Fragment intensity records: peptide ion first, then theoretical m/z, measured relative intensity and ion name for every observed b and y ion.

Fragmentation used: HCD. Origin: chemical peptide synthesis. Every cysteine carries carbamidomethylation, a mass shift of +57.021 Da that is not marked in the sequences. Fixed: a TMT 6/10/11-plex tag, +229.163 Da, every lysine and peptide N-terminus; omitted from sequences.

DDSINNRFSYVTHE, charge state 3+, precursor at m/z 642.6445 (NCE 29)
148.060=5 y1
285.119=59 y2
345.197=13 b1
386.167=20 y3
460.224=19 b2
485.235=2 y4
522.767=9 b7^2
547.256=5 b3
596.301=3 b8^2
639.817=19 b9^2
660.340=6 b4
721.349=48 b10^2
733.855=6 y12^2
735.331=3 y6
770.883=67 b11^2
774.383=3 b5
821.407=100 b12^2
882.399=3 y7
889.937=3 b13^2

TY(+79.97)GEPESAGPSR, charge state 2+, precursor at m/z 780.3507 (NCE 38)
175.119=38 y1
262.151=2 y2
331.218=33 b1
359.204=19 y3
400.698=1 y8^2
416.225=38 y4
487.262=21 y5
574.294=69 y6
631.269=14 b3
703.337=4 y7
760.312=95 b4
800.390=100 y8
857.364=4 b5
929.432=4 y9
986.407=35 b6
1073.439=6 b7
1144.476=7 b8
1201.498=15 b9
1229.483=10 y11
1385.582=11 b11

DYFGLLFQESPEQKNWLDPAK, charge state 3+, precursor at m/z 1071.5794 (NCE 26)
345.197=7 b1
376.276=7 y1
508.260=4 b2
544.366=100 y3
655.329=5 b3
659.393=7 y4
712.350=2 b4
715.432=2 y8^2
772.477=3 y5
779.461=6 y9^2
825.434=4 b5
892.509=10 y11^2
936.025=11 y12^2
938.518=8 b6
958.556=2 y6
1000.546=4 y13^2
1064.576=5 y14^2
1085.587=3 b7
1128.091=3 b15^2
1138.110=4 y15^2
1194.652=3 y16^2
1213.646=2 b8
1221.131=1 b16^2
1277.673=3 b17^2
1279.705=2 y18^2
1335.186=31 b18^2
1342.688=3 b9
1353.239=1 y19^2
1419.231=1 b20^2
1434.771=1 y20^2

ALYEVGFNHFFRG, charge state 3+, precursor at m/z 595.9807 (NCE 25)
232.140=5 y2
301.207=3 b1
332.172=39 y5^2
379.209=20 y3
389.193=30 y6^2
414.291=11 b2
462.727=20 y7^2
491.238=54 y8^2
526.277=46 y4
540.772=65 y9^2
577.355=26 b3
605.294=3 y10^2
630.832=40 b9^2
663.336=37 y5
686.825=3 y11^2
704.367=17 b10^2
706.397=100 b4
743.367=2 y12^2
777.379=33 y6
777.901=6 b11^2
805.466=27 b5
862.487=38 b6
924.448=9 y7
981.469=24 y8
1009.556=11 b7
1080.537=3 y9
1123.599=12 b8

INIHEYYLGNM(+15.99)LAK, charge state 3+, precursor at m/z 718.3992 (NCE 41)
343.254=8 b1
354.224=62 b4^2
376.276=34 y1
418.745=100 b5^2
447.313=41 y2
457.297=41 b2
500.277=31 b6^2
560.397=19 y3
570.381=82 b3
581.808=6 b7^2
638.350=1 b8^2
666.861=2 b9^2
707.440=18 b4
821.475=1 y5
836.483=17 b5
878.497=2 y6
999.546=7 b6
1162.609=2 b7